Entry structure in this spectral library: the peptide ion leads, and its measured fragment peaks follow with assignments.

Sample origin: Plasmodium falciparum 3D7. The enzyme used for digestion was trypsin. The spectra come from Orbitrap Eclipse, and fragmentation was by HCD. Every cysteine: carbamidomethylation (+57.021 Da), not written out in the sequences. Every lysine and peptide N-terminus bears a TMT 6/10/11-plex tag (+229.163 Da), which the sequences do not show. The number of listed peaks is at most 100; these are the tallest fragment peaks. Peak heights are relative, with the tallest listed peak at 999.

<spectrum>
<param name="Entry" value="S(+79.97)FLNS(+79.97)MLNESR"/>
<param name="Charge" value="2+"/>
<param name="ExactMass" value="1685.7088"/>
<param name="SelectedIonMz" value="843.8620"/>
<Mz>110.071 120.081 136.076 158.092 173.149 175.119 175.156 176.159 181.581 186.153 188.159 230.170 244.092 244.140 245.124 246.123 248.181 262.151 274.118 289.207 299.192 315.112 317.202 356.157 369.174 373.183 376.276 388.151 391.193 397.168 399.229 408.234 418.265 428.196 436.276 446.260 448.218 464.271 471.183 488.210 489.360 505.236 531.349 559.344 577.355 596.299 618.320 628.304 629.325 636.430 673.387 691.397 736.879 742.408 745.885 749.361 754.890 760.419 763.895 771.364 794.873 803.878 818.382 836.391 840.386 863.464 873.449 887.537 891.458 915.399 932.424 939.946 950.435 971.425 986.532 1004.544 1045.510 1055.492 1063.519 1100.575 1118.583 1192.576 1210.587 1229.616 1247.626 1261.598 1279.608 1288.607 1300.608 1305.623 1315.608 1316.614 1318.619 1333.634 1334.642 1335.645 1336.636 1351.645 1352.655 1353.655</Mz>
<height>40 52 33 97 464 204 60 103 237 116 51 747 69 31 66 73 30 466 68 72 312 29 93 33 41 45 123 37 65 131 38 80 107 44 35 198 52 79 35 60 75 112 45 68 80 30 84 35 39 32 84 82 112 112 624 140 999 86 233 50 116 48 110 33 44 32 85 42 71 38 224 30 39 42 37 62 118 46 28 38 32 151 46 48 51 175 90 35 46 32 65 67 376 51 59 199 250 42 42 170</height>
<assignment>"" "F immonium" "" "y1-NH3" "" "y1" "" "" "" "" "" "whole tag" "" "y2-H2O" "y2-NH3" "" "" "y2" "" "" "" "" "" "" "a1" "y3-H2O" "" "" "y3" "b1" "" "" "" "" "" "b2-H3PO4" "" "" "" "y4-NH3" "" "y4" "" "b3-H3PO4" "" "" "y5" "" "a3" "" "b4-H3PO4" "" "" "" "" "y6" "" "" "" "b4" "parent-H3PO4²⁺" "" "y7-H3PO4" "" "b5-H3PO4" "" "" "" "" "" "y8-H3PO4" "" "" "b6-H3PO4" "" "" "y9-H3PO4" "" "" "" "" "y10-H3PO4" "" "" "" "" "" "" "" "" "" "" "" "" "" "" "" "" "" ""</assignment>
</spectrum>
Match probability: 99%

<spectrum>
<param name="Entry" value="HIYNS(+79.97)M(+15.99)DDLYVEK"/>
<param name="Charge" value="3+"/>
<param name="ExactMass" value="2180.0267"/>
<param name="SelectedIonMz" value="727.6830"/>
<Mz>110.071 115.087 136.076 155.082 169.097 172.108 173.150 226.119 230.170 235.144 241.082 258.161 259.093 298.140 308.194 339.235 359.213 367.230 376.276 383.120 413.725 447.119 452.319 473.293 478.773 480.314 487.309 504.278 504.612 505.319 512.757 513.944 515.314 535.812 537.961 538.295 544.756 548.310 556.823 557.302 561.162 566.300 566.634 570.270 575.252 598.986 602.270 604.326 604.388 604.660 615.382 626.346 632.353 632.856 641.671 643.377 682.879 683.381 691.391 696.877 697.378 705.390 739.429 747.401 747.902 755.913 756.415 757.420 761.398 761.899 767.451 769.911 770.412 797.926 798.426 806.437 806.938 810.469 811.927 818.925 820.434 820.936 826.441 834.948 835.449 840.436 848.945 849.447 880.535 897.974 906.486 939.499 947.503 948.005 956.539 962.002 968.339 1012.526 1078.585 1139.533</Mz>
<height>155 282 430 129 104 91 106 274 931 105 288 116 101 135 95 147 153 739 681 97 186 118 127 136 91 772 120 104 159 999 96 126 138 136 114 157 146 228 111 115 173 221 330 277 90 142 530 138 869 278 111 181 135 174 124 613 119 154 141 247 273 167 89 113 147 180 233 443 165 219 610 162 240 126 229 185 268 87 179 92 132 160 251 330 557 271 447 834 90 118 113 178 141 325 140 151 122 154 104 129</height>
<assignment>"H immonium" "" "Y immonium" "" "" "" "" "" "whole tag" "" "" "" "" "" "" "a1" "" "b1" "y1" "" "b5-H3PO4²⁺" "" "a2" "" "" "b2" "y2-H2O" "" "" "y2" "" "" "" "" "" "" "b7-H3PO4²⁺" "" "" "" "" "" "" "" "" "" "b8-H3PO4²⁺" "" "y3" "" "a3" "" "" "" "" "b3" "" "" "" "" "" "" "" "" "" "" "" "b4" "" "" "y4" "" "" "" "" "" "" "" "" "" "" "" "b5-H3PO4" "" "" "" "" "" "y5" "" "" "" "" "" "" "" "" "" "" ""</assignment>
</spectrum>
Match probability: 99%